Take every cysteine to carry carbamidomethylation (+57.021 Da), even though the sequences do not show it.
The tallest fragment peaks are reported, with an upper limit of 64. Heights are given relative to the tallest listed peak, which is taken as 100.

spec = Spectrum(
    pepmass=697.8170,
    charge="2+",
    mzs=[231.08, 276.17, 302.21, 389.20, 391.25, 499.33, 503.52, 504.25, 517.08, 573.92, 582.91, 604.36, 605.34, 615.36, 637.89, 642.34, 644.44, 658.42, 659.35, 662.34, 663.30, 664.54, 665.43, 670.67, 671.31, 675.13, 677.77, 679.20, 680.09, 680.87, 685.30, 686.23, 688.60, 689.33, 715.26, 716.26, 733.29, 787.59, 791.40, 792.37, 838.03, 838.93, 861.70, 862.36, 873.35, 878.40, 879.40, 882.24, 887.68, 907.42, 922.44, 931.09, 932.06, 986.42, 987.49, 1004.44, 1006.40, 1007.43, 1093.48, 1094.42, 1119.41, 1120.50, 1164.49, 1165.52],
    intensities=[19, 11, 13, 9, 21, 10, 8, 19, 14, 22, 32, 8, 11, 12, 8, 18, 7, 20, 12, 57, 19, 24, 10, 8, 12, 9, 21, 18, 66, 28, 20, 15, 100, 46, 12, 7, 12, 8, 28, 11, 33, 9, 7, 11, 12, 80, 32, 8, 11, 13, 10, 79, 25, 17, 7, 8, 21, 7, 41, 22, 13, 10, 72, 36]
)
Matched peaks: 276.17 is y2, 391.25 is y3, 504.25 is y4, 605.34 is y5, 662.34 is y6, 791.40 is y7, 878.40 is y8, 1006.40 is y9, 1093.48 is y10, 1164.49 is y11, 582.91 is y11++, 231.08 is b2, 302.21 is b3, 389.20 is b4, 517.08 is b5, 604.36 is b6, 733.29 is b7, 1004.44 is b10, 1119.41 is b11, 644.44 is y6-H2O, 715.26 is b7-H2O, 873.35 is b9-H2O, 986.42 is b10-H2O, 688.60 is precursor-H2O++, 663.30 is y6 iso1, 792.37 is y7 iso1, 879.40 is y8 iso1, 1007.43 is y9 iso1, 1094.42 is y10 iso1, 1120.50 is b11 iso1, 1165.52 is y11 iso1
Match: TEASQSEGTLDEK
Estimated probability: 0.99
Formula: C55H91N15O27
Monoisotopic mass: 1393.6209 Da
Explained intensity: 56%
Bonds covered: 10 of 12
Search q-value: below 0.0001
Protein match: Phosphoinositide phospholipase C (CGI_10013004, K1PZR1)
Position in protein: 238-250
Precursor neutral mass: 1393.619 Da
Order taken from the database: T1-E2, E12-K13

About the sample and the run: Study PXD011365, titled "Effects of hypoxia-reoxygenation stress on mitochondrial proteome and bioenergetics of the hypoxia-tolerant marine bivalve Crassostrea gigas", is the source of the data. Species of origin: Magallana gigas. Experimental condition: material: gill mitochondria; extract: phosphoprotein-enriched mitochondrial proteins. Protease used: trypsin. Fragments were measured at unit resolution, so match them within 0.5 m/z.